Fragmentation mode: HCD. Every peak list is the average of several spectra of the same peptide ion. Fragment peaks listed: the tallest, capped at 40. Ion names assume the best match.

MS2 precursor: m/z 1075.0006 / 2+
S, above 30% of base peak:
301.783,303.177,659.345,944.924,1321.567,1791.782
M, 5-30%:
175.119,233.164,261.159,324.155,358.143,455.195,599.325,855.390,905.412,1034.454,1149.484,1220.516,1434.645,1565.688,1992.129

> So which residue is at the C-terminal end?
Arginine, R.

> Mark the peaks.
| m/z | ion |
|---|---|
| 175.119 | y1 |
| 303.177 | y3 |
| 659.345 | y7 |
| 905.412 | y9 |
| 1034.454 | y10 |
| 1149.484 | y11 |
| 1220.516 | y12 |
| 1321.567 | y13 |
| 1434.645 | y14 |
| 1565.688 | y15 |
| 1791.782 | y17 |
| 944.924 | y18 2+ |
| 261.159 | b2 |
| 233.164 | a2 |
| 324.155 | PPE internal |
| 358.143 | PEM internal |
| 455.195 | PPEM internal |

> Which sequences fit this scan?
  FLPPEMITADEMDAGLDAGR (almost certain, 99%)

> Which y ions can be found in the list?
y1, y3, y7, y9, y10, y11, y12, y13, y14, y15, y17 and y18.

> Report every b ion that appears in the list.
b2.